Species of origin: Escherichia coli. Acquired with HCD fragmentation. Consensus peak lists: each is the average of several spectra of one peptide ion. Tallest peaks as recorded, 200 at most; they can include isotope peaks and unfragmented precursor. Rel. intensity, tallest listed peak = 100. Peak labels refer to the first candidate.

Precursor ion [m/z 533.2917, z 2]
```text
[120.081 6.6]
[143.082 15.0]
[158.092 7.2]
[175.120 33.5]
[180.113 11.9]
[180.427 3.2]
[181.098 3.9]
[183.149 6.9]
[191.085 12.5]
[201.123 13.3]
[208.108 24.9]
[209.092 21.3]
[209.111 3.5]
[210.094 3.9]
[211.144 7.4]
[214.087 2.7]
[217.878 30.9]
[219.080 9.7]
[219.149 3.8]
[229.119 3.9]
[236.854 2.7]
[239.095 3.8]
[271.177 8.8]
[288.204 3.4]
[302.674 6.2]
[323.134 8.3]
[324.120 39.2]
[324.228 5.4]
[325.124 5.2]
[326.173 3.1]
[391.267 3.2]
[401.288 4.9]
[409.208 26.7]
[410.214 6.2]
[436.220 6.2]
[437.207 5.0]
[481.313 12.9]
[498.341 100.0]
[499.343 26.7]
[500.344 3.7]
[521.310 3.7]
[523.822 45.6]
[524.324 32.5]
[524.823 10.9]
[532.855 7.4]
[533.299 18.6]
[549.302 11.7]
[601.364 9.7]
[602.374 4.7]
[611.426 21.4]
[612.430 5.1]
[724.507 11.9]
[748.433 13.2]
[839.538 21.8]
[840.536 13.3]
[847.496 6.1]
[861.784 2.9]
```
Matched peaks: 175.12 -> y1, 288.20 -> y2, 401.29 -> y3, 601.36 -> y5, 748.43 -> y6, 847.50 -> y7, 219.08 -> b2, 158.09 -> y1-17, 271.18 -> y2-17, 191.09 -> a2, 533.30 -> p^2, 120.08 -> F immonium, 602.37 -> y5 13C
Assignment: SMVFAELIR
Confidence: firm, 99%
Other contenders: n/a
Molecular formula: C48H80N12O13S | Calculated mass: 1064.5689 Da | Matched intensity: 19% | Order not fixed by the main ion series: S1-M2, A5-E6